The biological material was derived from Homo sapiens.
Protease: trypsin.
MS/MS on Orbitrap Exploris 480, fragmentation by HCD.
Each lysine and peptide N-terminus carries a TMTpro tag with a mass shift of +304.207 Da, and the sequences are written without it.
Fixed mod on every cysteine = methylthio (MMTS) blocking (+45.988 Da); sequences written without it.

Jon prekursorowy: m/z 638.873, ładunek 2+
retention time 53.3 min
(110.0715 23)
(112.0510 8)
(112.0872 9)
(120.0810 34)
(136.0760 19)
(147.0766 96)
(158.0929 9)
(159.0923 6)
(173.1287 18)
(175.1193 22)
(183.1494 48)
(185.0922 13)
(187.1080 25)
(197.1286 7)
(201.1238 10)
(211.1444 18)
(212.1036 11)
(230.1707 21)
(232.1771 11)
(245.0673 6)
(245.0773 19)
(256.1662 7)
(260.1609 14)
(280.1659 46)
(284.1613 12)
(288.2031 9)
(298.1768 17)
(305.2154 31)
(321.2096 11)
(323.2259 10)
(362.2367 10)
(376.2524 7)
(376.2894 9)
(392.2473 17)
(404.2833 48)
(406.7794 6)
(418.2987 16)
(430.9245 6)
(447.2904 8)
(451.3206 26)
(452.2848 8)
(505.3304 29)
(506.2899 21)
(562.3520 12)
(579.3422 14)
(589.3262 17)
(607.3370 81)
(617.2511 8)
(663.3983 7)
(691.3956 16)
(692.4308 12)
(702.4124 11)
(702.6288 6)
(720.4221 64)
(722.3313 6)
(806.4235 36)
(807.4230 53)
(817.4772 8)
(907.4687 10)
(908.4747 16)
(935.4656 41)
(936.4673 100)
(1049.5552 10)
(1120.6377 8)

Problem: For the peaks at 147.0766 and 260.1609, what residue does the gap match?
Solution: The gap comes to 113.0843. The residue that fits is leucine or isoleucine (L/I), residue mass 113.0841.

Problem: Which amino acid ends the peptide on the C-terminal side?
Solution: Q = glutamine.

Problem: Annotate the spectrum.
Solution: 147.0766 [y1], 260.1609 [y2], 392.2473 [b1], 506.2899 [b2], 607.3370 [b3], 720.4221 [b4], 817.4772 [b5], 589.3262 [b3-H2O], 702.4124 [b4-H2O], 579.3422 [a3], 692.4308 [a4], 280.1659 [int PIS-H2O], 298.1768 [int PIS], 305.2154 [whole tag]

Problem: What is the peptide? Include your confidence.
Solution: SNTLPISLQ
ID confidence: confident